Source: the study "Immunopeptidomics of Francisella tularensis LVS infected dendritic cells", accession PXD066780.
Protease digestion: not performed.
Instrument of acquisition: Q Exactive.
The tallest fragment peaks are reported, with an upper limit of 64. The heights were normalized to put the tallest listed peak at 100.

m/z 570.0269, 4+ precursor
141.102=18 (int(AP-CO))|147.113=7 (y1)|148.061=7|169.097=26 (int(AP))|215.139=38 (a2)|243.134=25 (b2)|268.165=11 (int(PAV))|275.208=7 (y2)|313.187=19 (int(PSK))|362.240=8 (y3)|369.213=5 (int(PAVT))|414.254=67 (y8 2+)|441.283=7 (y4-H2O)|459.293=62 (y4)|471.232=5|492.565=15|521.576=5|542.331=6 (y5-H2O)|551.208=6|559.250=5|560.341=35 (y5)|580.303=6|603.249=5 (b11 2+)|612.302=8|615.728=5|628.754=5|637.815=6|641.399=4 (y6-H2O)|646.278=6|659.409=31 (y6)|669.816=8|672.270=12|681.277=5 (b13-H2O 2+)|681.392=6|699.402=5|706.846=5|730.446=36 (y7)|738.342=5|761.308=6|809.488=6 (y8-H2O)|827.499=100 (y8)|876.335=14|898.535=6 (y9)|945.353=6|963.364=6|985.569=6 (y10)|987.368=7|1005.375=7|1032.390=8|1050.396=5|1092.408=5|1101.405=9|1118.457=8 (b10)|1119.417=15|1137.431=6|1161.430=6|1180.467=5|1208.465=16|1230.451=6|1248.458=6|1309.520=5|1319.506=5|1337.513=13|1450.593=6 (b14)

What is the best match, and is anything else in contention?
  IEDDSGRETDSSSAPAVTPSKK [very high, 99%]

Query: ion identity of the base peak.
The peak at m/z 827.499 comes from y8, that is, the last 8 residues (PAVTPSKK), charge 1+.